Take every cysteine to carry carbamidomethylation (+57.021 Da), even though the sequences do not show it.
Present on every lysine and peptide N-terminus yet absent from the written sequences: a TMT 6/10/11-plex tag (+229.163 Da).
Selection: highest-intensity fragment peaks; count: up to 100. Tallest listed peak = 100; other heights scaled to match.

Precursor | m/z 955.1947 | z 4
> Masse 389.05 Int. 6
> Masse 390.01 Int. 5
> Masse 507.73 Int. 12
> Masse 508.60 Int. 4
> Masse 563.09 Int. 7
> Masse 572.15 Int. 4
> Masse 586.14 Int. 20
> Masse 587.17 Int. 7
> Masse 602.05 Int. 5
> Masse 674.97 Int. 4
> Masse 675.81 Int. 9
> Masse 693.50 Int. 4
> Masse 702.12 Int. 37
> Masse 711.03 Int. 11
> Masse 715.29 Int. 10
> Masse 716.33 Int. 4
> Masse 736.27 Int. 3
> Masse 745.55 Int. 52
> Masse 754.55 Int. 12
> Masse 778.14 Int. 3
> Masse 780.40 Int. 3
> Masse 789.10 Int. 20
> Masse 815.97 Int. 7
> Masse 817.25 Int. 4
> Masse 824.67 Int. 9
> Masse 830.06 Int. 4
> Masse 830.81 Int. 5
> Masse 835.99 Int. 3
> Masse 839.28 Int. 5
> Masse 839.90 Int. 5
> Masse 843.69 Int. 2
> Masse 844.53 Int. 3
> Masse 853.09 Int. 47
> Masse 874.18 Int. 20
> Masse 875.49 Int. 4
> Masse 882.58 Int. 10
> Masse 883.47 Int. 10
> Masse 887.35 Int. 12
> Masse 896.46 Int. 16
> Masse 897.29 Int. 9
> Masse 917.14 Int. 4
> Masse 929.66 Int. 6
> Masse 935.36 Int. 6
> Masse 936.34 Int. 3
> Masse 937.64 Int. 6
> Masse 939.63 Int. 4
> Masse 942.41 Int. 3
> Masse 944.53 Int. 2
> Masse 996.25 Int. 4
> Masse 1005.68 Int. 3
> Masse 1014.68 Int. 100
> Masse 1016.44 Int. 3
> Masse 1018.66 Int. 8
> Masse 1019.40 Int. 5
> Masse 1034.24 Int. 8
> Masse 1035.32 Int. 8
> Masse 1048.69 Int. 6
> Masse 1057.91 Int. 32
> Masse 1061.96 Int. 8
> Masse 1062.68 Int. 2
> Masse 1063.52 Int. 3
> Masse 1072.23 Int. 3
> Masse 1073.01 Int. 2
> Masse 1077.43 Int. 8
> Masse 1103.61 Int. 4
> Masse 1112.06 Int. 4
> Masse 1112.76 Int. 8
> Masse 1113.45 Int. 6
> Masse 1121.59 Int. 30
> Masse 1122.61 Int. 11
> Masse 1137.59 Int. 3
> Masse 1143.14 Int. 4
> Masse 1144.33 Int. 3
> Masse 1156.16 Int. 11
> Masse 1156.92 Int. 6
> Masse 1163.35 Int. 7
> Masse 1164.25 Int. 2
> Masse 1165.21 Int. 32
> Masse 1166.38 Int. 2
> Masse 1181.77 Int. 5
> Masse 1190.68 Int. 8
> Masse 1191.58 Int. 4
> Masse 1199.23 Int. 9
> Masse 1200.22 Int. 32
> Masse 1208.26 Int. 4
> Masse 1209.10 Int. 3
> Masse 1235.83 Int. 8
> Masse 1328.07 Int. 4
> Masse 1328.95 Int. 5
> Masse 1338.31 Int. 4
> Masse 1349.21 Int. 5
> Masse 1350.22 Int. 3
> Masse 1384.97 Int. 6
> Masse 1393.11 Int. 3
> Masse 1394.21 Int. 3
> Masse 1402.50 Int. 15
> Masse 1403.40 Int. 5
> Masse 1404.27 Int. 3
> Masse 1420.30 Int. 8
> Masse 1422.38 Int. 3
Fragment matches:
| m/z | ion |
|---|---|
| 586.14 | y5 |
| 507.73 | y9²⁺ |
| 702.12 | y12²⁺ |
| 745.55 | y13²⁺ |
| 789.10 | y14²⁺ |
| 824.67 | y15²⁺ |
| 853.09 | y16²⁺ |
| 896.46 | y17²⁺ |
| 1061.96 | y20²⁺ |
| 1328.07 | y26²⁺ |
| 887.35 | b7 |
| 1163.35 | b9 |
| 711.03 | b12²⁺ |
| 754.55 | b13²⁺ |
| 1057.91 | b19²⁺ |
| 1121.59 | b21²⁺ |
| 1165.21 | b22²⁺ |
| 1190.68 | y23-H2O²⁺ |
| 1016.44 | b8-H2O |
| 715.29 | y6 or b5 |
| 1077.43 | b20-H2O²⁺ or b20-NH3²⁺ |
| 1156.16 | y22²⁺ or b22-H2O²⁺ |
| 587.17 | y5 isotope |
| 1164.25 | b9 isotope |
Plausible peptides:
* GGEELDGFEGEASSTSMISGASSPYQPTTEPVSQR 0.99
Mods: only the fixed ones
Bonds covered: 13 of 34
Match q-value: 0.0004
Protein: CKLF-like MARVEL transmembrane domain-containing protein 4 (Cmtm4, Q8CJ61)

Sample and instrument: The study's record names Homo sapiens and Mus musculus. Recorded for this sample: material: hippocampus; tmt channels: Ubqln2 knockout and wild type littermates mixed; method: TMT10-plex SPS-MS3, Orbitrap Fusion; fraction: 5. Proteins were proteolysed with trypsin. Tandem mass spectra were obtained by CID. Fragment masses are of low resolution, good to about 0.5 m/z.